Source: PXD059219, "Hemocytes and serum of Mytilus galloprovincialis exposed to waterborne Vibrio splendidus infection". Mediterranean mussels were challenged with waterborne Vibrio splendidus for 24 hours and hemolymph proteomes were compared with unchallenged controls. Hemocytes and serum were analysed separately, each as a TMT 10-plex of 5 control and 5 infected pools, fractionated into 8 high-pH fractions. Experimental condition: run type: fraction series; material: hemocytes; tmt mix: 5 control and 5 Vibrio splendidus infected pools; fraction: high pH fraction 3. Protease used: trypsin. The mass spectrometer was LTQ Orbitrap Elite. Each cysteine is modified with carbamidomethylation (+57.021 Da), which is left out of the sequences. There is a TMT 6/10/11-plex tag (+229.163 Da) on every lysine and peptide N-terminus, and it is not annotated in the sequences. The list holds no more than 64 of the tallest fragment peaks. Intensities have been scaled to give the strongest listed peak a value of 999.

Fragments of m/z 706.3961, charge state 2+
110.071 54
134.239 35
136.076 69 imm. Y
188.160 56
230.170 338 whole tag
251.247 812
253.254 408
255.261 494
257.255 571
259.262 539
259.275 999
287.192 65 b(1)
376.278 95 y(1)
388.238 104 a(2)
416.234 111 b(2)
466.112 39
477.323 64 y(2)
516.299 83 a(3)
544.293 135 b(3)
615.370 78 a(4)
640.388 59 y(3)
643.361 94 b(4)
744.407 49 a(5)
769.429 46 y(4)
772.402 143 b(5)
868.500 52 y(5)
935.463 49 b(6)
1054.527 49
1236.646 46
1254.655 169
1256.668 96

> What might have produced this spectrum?
GEQVEYTK (confidence 0.99)

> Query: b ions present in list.
b1, b2, b3, b4, b5 and b6.

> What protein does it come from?
EGF-like domain-containing protein (MGAL_10B085964, A0A8B6FM77), residues 977 to 984 (other genes whose proteins hold it: 1).